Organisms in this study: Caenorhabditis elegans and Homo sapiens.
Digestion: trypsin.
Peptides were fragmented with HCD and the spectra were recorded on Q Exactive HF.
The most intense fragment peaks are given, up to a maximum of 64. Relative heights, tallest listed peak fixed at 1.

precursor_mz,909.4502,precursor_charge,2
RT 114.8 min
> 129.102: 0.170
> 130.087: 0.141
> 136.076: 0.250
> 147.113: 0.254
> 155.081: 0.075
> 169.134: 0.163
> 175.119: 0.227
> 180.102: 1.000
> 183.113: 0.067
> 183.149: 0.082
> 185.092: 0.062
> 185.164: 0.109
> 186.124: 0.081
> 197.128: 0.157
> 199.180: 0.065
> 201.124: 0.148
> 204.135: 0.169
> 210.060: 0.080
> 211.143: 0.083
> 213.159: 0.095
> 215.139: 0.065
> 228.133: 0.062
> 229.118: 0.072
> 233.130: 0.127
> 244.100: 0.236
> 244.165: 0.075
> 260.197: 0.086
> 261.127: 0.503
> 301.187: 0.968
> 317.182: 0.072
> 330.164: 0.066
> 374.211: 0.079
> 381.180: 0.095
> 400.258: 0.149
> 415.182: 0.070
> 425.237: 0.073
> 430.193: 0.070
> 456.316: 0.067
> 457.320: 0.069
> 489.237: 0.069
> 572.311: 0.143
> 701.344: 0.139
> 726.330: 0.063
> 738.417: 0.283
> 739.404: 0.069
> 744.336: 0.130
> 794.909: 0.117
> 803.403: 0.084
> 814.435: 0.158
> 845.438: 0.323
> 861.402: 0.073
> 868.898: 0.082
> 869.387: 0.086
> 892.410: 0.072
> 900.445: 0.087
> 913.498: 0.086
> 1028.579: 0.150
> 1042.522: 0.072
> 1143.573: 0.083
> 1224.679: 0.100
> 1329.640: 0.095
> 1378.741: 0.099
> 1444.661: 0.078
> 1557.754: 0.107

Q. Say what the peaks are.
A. 147.113 = y1 +K; 204.135 = y2 +G; 301.187 = y3 +P; 400.258 = y4 +V; 572.311 = y6 +GD; 701.344 = y7 +E; 814.435 = y8 +L; 913.498 = y9 +V; 1042.522 = y10 +E; 1143.573 = y11 +T; 1329.640 = y13 +GE; 1444.661 = y14 +D; 1557.754 = y15 +I; 261.127 = b2 +IM[Oxidation]; 374.211 = b3 +I; 489.237 = b4 +D; 129.102 = y1-H2O; 130.087 = y1-NH3; 186.124 = y2-H2O; 197.128 = b2-CH4SO; 425.237 = b4-CH4SO; 233.130 = a2; 900.445 = prec-H2O++; 330.164 = int(TEV); 415.182 = int(IDGE)

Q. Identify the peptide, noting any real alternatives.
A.
1. IM[Oxidation]IDGETEVLEGDVPGK - near certain